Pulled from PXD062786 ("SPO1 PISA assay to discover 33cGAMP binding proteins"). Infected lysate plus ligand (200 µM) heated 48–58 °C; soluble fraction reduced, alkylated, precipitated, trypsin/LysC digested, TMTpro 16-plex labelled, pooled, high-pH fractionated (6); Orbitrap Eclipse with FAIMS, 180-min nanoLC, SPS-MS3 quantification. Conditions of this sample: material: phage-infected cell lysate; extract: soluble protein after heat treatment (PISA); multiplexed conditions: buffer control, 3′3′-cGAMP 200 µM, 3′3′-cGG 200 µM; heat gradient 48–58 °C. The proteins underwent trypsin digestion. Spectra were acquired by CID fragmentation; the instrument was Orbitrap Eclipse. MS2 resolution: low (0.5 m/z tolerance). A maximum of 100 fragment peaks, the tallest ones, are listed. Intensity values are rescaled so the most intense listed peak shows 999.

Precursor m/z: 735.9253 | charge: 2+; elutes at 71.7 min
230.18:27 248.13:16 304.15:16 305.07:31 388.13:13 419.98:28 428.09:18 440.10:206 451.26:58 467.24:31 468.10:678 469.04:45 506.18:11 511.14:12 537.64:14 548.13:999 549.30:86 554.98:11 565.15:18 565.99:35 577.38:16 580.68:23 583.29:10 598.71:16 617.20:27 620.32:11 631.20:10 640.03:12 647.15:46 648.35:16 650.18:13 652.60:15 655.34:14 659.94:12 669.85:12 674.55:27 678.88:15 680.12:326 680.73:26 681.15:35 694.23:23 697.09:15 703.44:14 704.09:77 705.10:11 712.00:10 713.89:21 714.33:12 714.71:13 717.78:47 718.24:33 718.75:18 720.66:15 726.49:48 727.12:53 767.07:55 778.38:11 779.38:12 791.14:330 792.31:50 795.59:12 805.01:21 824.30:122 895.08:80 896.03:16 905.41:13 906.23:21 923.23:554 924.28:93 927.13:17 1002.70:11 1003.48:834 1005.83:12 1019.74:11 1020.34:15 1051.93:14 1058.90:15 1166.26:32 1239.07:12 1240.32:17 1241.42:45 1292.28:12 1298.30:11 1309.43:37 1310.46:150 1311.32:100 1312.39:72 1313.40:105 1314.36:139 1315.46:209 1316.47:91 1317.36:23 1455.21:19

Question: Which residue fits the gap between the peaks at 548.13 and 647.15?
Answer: The match is valine (V): gap 99.02, residue mass 99.07.

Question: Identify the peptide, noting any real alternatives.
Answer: [+304.2071]-YPDSGVPK[+304.2071] (prob. 0.99)

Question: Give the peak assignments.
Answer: a1 440.10, y1 451.26, b1 468.10, b1 isotope 469.04, y2 548.13, y2 isotope 549.30, y3 647.15, y3 isotope 648.35, b3 680.12, y4 704.09, y4 isotope 705.10, b4 767.07, y5 791.14, y5 isotope 792.31, b5 824.30, y6 906.23, b6 923.23, b6 isotope 924.28, y7 1003.48

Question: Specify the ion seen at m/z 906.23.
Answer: What appears at m/z 906.23 is y6, namely the last 6 residues (DSGVPK), charge 1+.